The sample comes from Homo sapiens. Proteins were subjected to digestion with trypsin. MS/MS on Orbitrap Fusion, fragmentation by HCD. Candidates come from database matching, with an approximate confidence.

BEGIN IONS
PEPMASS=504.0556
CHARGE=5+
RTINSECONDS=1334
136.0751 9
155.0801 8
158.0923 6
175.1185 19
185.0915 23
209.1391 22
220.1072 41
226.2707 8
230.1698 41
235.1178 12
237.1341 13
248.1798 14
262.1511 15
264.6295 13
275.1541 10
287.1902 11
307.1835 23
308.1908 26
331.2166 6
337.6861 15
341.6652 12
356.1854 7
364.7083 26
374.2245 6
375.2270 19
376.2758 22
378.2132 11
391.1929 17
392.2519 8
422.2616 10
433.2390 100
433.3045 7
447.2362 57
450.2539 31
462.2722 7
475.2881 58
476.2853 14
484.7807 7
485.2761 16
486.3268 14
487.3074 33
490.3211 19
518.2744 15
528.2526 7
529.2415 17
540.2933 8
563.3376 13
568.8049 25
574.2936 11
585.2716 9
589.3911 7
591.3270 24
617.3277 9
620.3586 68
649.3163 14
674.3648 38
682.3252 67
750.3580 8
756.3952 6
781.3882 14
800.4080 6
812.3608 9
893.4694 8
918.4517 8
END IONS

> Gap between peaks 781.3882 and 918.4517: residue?
Gap 137.0635: histidine (H), residue mass 137.0589.

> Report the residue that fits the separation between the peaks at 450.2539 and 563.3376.
Gap 113.0837: leucine or isoleucine (L/I), residue mass 113.0841.

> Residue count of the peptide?
A total of 21 residues.

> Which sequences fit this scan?
[+229.1629]-GYLGPPHQGPPMHHVPGHESR
Confidence: 99%

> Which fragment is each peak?
Imm-Y 136.0751; y1-NH3 158.0923; y1 175.1185; cleaved tag 230.1698; y2 262.1511; y4 2+ 264.6295; b1 287.1902; y6 2+ 341.6652; y3 391.1929; a2 422.2616; b2 450.2539; y4 528.2526; b8 2+ 540.2933; b3 563.3376; b9 2+ 568.8049; y5 585.2716; b10 2+ 617.3277; b4 620.3586; y6 682.3252; y7 781.3882; y8 918.4517